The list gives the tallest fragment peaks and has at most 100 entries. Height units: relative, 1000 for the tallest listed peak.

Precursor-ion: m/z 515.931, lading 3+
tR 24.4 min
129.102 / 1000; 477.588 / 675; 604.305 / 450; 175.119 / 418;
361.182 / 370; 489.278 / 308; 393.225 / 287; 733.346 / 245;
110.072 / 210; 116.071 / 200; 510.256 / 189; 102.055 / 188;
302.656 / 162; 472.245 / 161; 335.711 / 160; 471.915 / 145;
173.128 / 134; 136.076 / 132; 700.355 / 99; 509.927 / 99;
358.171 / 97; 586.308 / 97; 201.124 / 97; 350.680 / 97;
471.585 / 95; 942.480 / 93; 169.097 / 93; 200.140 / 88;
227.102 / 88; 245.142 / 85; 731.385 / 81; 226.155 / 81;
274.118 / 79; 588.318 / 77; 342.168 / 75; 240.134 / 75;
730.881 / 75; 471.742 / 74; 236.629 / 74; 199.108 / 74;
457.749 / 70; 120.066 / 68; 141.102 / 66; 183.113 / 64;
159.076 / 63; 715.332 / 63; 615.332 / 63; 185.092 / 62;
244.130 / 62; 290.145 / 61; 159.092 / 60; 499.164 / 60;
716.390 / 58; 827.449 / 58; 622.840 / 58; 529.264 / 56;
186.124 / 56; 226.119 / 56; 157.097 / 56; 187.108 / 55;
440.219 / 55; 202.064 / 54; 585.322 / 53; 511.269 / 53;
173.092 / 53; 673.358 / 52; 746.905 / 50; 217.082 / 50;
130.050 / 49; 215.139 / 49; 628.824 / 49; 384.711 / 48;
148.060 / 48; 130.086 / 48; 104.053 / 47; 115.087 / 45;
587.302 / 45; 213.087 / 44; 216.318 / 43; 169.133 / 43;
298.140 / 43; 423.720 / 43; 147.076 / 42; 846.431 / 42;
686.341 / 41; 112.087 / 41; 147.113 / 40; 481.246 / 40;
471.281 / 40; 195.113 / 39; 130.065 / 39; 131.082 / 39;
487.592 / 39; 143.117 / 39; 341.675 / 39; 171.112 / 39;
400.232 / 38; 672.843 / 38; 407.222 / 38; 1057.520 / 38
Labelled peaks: 175.119 -> y1 | 290.145 -> y2 | 361.182 -> y3 | 489.278 -> y4 | 245.142 -> y4++ | 604.305 -> y5 | 302.656 -> y5++ | 733.346 -> y6 | 846.431 -> y7 | 423.720 -> y7++ | 622.840 -> y10++ | 477.588 -> y11+++ | 586.308 -> b4 | 700.355 -> b5 | 350.680 -> b5++ | 407.222 -> b6++ | 942.480 -> b7 | 471.742 -> b7++ | 628.824 -> b10++ | 686.341 -> b11++ | 236.629 -> y4-NH3++ | 715.332 -> y6-H2O | 358.171 -> y6-H2O++ | 341.675 -> b5-H2O++ | 342.168 -> b5-NH3++ | 274.118 -> a2 | 509.927 -> prec-H2O+++ | 510.256 -> prec-NH3+++ | 471.281 -> internal WRK | 585.322 -> internal WRKN | 102.055 -> imm. E | 112.087 -> imm. R-NH3 | 159.092 -> imm. W
What it could be: {"DWRKNIEDKADR": 0.99}
Mods: none | Theoretical neutral mass: 1544.7696 Da | Matched intensity: 45% | Bonds covered: 10 of 11 | Precursor neutral mass: 1544.771 Da | Order not fixed by the main ion series: R3-K4

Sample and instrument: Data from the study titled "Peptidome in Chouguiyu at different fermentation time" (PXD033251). The sample comes from Siniperca chuatsi. Recorded for this sample: material: fermented fish (Chouguiyu); treatment: spontaneous fermentation; time: 8 days fermentation; extract: peptide extract (0.01 M HCl, ethanol deproteinised). The workflow contained no protease digestion step. Spectra were recorded on Q Exactive HF using HCD fragmentation.